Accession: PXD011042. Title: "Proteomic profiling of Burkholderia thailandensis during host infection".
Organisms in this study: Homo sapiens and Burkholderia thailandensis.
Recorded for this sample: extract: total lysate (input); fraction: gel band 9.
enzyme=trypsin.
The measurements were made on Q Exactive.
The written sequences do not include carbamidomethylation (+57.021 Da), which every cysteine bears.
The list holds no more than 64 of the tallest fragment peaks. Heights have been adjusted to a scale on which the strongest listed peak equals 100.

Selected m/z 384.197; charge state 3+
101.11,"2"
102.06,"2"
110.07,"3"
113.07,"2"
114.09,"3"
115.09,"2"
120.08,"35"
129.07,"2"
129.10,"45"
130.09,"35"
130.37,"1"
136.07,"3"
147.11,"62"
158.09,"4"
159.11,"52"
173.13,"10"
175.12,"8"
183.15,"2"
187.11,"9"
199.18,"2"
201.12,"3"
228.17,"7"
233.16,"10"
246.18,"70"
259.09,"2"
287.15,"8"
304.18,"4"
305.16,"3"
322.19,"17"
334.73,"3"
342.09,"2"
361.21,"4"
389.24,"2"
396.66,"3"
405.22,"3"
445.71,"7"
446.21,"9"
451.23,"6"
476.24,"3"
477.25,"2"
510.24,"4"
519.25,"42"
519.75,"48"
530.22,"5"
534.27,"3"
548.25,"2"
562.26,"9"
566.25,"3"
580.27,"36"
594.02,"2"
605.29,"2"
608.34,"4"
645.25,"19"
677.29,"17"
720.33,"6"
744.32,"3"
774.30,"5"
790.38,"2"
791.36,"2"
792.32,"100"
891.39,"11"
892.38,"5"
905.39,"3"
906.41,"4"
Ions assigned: y1+ = 147.11 | y2+ = 246.18 | y3+ = 361.21 | y4+ = 476.24 | y7++ = 445.71 | y8++ = 519.25 | b6+ = 790.38 | y1-H2O+ = 129.10 | y1-NH3+ = 130.09 | y2-H2O+ = 228.17 | y8-H2O++ = 510.24 | a2+ = 233.16 | int REED = 530.22 | int FREE = 562.26 | imm K = 101.11 | imm E = 102.06 | imm F = 120.08 | y8++ isotope = 519.75
Proposed sequence: LFREEDDVK (high)